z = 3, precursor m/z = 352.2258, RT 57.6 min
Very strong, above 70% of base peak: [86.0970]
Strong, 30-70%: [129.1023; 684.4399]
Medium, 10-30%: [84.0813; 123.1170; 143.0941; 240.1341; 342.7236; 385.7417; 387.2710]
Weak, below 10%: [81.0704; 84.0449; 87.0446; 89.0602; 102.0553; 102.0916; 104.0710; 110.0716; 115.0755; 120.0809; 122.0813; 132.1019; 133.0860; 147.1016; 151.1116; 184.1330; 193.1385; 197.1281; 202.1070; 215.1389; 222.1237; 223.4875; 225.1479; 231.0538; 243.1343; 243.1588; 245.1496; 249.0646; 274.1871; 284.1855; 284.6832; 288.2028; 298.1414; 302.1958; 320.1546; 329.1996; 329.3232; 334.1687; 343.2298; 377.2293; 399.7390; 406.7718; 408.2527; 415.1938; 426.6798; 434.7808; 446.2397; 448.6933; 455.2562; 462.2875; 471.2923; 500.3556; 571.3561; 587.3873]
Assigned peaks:
mz,ion
132.1019,y1
288.2028,y2
387.2710,y3
500.3556,y4
587.3873,y5
684.4399,y6
342.7236,y6²⁺
406.7718,y7²⁺
471.2923,y8²⁺
243.1343,b2
462.2875,b8²⁺
215.1389,a2
343.2298,a3
84.0449,immonium E-H2O
84.0813,immonium K-NH3
86.0970,immonium L/I
102.0553,immonium E
Proposed peptide: LEKPSIVRL
Est. probability: 99%
Calculated mass: 1053.6546 Da
Precursor error: +0.9 ppm
Organism: Homo sapiens
Order not shown by the fragments: none

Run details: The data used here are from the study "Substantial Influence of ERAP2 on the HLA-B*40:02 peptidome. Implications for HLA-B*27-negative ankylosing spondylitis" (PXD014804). The sample was taken from Homo sapiens. The sample: strain: HMy2.C1R transfected with HLA-B*40:02; material: B lymphoblastoid cells; extract: HLA class I-bound peptides (W6/32 immunoaffinity, acid elution). Was there a digestion step? No, the peptides were measured without protease treatment. Fragmentation: HCD; instrument: Q Exactive.